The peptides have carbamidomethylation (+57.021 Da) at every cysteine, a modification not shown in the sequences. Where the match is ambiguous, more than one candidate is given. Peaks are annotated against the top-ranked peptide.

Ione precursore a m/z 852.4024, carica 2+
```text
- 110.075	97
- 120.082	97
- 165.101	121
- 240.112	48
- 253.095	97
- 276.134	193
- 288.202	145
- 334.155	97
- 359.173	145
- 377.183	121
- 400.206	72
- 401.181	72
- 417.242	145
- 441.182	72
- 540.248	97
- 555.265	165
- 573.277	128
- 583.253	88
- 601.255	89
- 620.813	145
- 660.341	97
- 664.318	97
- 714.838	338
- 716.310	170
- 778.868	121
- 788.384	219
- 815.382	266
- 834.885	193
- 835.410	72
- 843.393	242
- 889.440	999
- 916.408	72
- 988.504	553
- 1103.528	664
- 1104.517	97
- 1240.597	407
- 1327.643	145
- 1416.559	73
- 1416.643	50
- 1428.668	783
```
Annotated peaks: y2 +LR = 288.202, y3 +E = 417.242, y5 +NE = 660.341, y6 +Q = 788.384, y7 +T = 889.440, y8 +V = 988.504, y9 +D = 1103.528, y10 +H = 1240.597, y11 +S = 1327.643, y11^2 = 664.318, y12 +T = 1428.668, y12^2 = 714.838, y13^2 +Q = 778.868, b2 +FQ = 276.134, b3 +T = 377.183, b6 +SHD = 716.310, b7 +V = 815.382, b8 +T = 916.408, b3-H2O = 359.173, b5-H2O = 583.253, p-H2O^2 = 843.393, int. HD = 253.095, immonium F = 120.082
Rank 1: FQTSHDVTQNEELR, 0.99
Modifications: none
Chemical formula: C71H110N22O27
Calculated monoisotopic mass: 1702.7911 Da
Error: -0.5 ppm
Bond coverage: 11 of 13
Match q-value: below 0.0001
Precursor neutral mass: 1702.790 Da

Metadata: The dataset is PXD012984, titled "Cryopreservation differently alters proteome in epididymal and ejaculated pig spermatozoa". Species of origin: Sus scrofa domesticus. Conditions of this sample: material: spermatozoa. The protease here was trypsin. The spectra were recorded on TripleTOF 5600.